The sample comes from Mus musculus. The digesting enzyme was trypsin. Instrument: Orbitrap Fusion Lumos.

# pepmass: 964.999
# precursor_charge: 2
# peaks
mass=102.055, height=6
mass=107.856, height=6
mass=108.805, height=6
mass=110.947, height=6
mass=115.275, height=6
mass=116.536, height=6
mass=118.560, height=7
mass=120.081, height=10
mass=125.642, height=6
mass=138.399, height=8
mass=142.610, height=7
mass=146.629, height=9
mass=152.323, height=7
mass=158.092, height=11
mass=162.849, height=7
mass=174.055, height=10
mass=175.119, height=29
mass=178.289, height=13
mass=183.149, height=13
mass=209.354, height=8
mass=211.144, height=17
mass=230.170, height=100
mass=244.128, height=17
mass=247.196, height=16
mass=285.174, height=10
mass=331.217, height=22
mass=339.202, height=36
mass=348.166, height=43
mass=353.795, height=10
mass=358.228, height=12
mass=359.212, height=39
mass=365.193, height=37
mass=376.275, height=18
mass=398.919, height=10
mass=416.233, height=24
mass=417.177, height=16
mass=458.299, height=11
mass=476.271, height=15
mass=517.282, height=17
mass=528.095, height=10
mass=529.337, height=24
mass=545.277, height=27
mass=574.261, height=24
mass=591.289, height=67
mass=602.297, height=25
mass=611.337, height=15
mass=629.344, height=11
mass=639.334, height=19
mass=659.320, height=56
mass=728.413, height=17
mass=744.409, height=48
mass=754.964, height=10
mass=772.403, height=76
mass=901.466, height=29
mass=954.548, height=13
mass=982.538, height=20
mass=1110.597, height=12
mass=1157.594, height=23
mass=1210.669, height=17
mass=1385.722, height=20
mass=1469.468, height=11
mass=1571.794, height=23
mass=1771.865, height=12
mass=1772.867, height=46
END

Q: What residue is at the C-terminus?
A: Arginine, i.e. R.

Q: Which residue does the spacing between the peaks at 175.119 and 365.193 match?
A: Observed difference: 190.074. Matching residue: tryptophan (W) with oxidation to kynurenine. Residue mass: 190.074.

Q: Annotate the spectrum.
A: y1 +R = 175.119, y2 +W(kyn) = 365.193, y4 +PE = 591.289, y9 = 1157.594, b1 +(tmt)-E = 359.212, b2 +G = 416.233, b3 +E = 545.277, b4 +G = 602.297, b5 +G = 659.320, b6 +L = 772.403, b8 +PL = 982.538, b9 +Q = 1110.597, y1-17 = 158.092, y2-17 = 348.166, y4-17 = 574.261, a1 = 331.217, a3 = 517.282, a6 = 744.409, a8 = 954.548, internal-LP-28 = 183.149, internal-LP = 211.144, internal-PLQ = 339.202, internal-PEW(kyn) = 417.177, Imm-E = 102.055, intact tag = 230.170

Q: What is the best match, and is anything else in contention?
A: (tmt)-EGEGGLPLQVEPEW(kyn)R, 0.90

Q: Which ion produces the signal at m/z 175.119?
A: You are looking at y1 at m/z 175.119, which corresponds to the last residue (R), charge 1+.